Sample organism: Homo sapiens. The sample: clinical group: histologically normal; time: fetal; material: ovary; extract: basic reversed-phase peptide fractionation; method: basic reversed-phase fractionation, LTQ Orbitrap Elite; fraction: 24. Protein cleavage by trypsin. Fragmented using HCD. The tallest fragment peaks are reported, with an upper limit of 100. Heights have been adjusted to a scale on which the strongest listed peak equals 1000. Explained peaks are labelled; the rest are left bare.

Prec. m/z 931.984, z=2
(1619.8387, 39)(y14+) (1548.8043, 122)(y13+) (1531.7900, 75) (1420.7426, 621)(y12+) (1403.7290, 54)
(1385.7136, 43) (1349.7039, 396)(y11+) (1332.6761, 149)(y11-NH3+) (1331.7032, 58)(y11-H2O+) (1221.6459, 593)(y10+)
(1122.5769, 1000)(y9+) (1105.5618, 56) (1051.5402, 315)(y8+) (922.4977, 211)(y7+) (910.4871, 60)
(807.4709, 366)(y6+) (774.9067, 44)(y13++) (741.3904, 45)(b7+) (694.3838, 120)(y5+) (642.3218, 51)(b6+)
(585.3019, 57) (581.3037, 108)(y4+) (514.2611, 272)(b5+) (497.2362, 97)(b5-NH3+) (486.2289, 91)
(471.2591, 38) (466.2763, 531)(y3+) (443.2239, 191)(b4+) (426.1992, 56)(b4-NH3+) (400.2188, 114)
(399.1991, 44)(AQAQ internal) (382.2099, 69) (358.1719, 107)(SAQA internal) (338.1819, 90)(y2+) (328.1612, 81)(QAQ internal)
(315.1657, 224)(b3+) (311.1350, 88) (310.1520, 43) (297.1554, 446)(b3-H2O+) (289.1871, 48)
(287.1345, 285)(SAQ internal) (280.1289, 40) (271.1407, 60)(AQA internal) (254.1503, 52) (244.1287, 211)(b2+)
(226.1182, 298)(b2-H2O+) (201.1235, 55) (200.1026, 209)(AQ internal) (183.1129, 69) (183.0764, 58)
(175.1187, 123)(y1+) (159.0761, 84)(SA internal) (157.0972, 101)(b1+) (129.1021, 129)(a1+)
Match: (carb)-LSAQAQVAEDILDKYR (confidence 99%)
Modified residues: carbamylation on the N-terminus
Molecular formula: C80H131N23O28
Calculated monoisotopic mass: 1861.9534 Da
Protein: GTPase-activating protein and VPS9 domain-containing protein 1 (GAPVD1, Q14C86)
Protein's organism: Homo sapiens